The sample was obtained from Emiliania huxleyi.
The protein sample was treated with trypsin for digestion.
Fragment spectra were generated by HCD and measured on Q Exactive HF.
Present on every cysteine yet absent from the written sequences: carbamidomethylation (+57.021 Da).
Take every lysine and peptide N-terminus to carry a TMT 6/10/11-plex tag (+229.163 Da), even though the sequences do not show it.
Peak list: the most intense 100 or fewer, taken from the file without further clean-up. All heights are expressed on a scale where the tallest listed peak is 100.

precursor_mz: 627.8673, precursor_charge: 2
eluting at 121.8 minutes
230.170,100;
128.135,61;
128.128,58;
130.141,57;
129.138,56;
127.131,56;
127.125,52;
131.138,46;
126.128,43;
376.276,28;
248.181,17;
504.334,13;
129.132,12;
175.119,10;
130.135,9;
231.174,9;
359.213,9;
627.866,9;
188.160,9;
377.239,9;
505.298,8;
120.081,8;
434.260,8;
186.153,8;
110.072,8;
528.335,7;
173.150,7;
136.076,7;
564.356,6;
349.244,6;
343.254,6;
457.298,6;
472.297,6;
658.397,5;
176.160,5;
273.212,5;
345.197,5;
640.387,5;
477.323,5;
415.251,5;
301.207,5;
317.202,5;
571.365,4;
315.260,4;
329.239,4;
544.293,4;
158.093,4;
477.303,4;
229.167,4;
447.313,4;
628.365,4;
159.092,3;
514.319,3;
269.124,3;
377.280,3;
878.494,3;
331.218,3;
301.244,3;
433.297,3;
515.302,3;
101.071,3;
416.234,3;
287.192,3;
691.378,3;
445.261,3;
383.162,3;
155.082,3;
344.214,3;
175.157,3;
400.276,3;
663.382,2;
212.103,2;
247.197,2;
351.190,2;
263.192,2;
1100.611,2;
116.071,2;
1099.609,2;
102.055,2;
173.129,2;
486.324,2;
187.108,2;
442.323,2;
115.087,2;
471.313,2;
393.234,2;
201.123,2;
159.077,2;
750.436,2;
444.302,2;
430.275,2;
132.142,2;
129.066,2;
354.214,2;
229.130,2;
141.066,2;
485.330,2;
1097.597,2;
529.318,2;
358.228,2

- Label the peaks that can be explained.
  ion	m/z
y1	376.276
y2	477.323
y3	564.356
y4	750.436
y6	878.494
b1	377.239
b2	434.260
b3	505.298
b4	691.378
a1	349.244
a3	477.303
a4	663.382
p 2+	627.866
Imm-F	120.081
Imm-W	159.092
whole tag	230.170
reporter	126.128
reporter	127.125
reporter	127.131
reporter	128.128
reporter	128.135
reporter	129.132
reporter	129.138
reporter	130.135
reporter	130.141
reporter	131.138
reporter iso1	132.142
whole tag iso1	231.174
y1 iso1	377.280
p 2+ iso1	628.365

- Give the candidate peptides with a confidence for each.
  FGAWSTK 98%

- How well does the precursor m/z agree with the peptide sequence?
  With a calculated m/z of 627.8660, the error comes to +2.1 ppm.

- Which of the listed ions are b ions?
  b1, b2, b3 and b4.

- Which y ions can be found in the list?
  y1, y2, y3, y4 and y6.